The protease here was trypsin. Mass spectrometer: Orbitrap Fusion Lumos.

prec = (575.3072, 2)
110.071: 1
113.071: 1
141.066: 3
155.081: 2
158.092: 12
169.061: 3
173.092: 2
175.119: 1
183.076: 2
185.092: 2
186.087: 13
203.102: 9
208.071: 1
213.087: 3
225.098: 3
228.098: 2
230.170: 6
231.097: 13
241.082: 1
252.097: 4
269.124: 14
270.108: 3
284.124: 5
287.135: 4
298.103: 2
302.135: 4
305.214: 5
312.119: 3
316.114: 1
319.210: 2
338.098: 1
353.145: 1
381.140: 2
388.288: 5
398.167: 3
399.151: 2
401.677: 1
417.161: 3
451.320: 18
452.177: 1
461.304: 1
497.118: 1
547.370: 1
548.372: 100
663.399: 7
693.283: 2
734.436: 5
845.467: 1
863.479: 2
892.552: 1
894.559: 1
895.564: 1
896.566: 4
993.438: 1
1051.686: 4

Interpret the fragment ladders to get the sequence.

With m/z 575.3072 and charge 2+, the precursor has a neutral mass of 1148.600 Da.

y-ion series, C-terminus onward, starting at 19.018 (water plus a proton):
y1 451.320: +432.302 = K(+304.21)
y2 548.372: +97.052 = P
y3 663.399: +115.027 = D
y4 734.436: +71.037 = A
y5 863.479: +129.043 = E
What is left from the last y ion to MH+: 286.13 = a stretch that the mass alone does not identify

Starting from a proton (1.007), the b series reads from the N-terminus:
b2 186.087: +185.080 = a gap that could be A + N, or G + Q
b3 287.135: +101.048 = T

Reading, N- to C-terminus: (185.080 Da)TEADPK(+304.21) (unresolved stretches are given as masses).

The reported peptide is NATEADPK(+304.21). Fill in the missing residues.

NA weighs 185.080, for the gap of 185.080.
Whole peptide: calculated 1148.600 Da, measured 1148.600.

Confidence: very high, 99%
Identified fragments:
548.372 y2
451.320 y1
269.124 b3-H2O
231.097 TE internal
186.087 b2
158.092 a2
203.102 TE-CO internal
663.399 y3
305.214 tag ion
734.436 y4
284.124 ADP internal
302.135 ATE internal
287.135 b3
270.108 b3-NH3
213.087 DP internal
169.061 b2-NH3
398.167 b4-H2O
417.161 TEAD internal
173.092 AT internal
185.092 DP-CO internal
399.151 b4-NH3
298.103 EAD-H2O internal
155.081 AT-H2O internal
863.479 y5
845.467 y5-H2O
316.114 EAD internal